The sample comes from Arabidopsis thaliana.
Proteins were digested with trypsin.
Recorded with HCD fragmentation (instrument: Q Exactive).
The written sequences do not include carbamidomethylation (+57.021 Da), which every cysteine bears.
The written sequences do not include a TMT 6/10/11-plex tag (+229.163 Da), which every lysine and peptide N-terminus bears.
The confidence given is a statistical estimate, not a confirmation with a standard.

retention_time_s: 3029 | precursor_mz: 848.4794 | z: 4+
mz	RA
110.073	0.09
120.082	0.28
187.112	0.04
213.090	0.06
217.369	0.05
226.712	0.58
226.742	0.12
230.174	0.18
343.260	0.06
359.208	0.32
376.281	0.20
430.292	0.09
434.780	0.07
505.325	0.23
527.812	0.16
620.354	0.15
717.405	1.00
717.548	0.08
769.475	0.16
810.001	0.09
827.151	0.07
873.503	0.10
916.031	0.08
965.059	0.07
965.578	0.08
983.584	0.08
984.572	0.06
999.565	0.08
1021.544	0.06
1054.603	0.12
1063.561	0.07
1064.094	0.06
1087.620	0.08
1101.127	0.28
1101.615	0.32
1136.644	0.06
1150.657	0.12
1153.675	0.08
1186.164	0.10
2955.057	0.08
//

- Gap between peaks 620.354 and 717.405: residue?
  Measured gap 97.051 versus residue mass 97.053: a match to proline (P).

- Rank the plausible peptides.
  ISPIEVDAVLLTHPDVSQGVAFGVPDEK (prob. 0.99)

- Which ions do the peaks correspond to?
  110.07 immonium H, 120.08 immonium F, 187.11 VS internal, 213.09 PD internal, 230.17 tag ion, 343.26 b1+, 359.21 y4++, 376.28 y1+, 430.29 b2+, 505.33 y2+, 620.35 y3+, 717.41 y4+, 769.48 b5+, 873.50 y6+, 965.06 b16++, 965.58 b7-H2O+, 983.58 b7+, 984.57 b7+ 13C, 999.57 b17-H2O++, 1054.60 b8+, 1064.09 b18-NH3++, 1101.13 b19++, 1101.62 b19++ 13C, 1150.66 b20++, 1153.68 b9+, 1186.16 b21++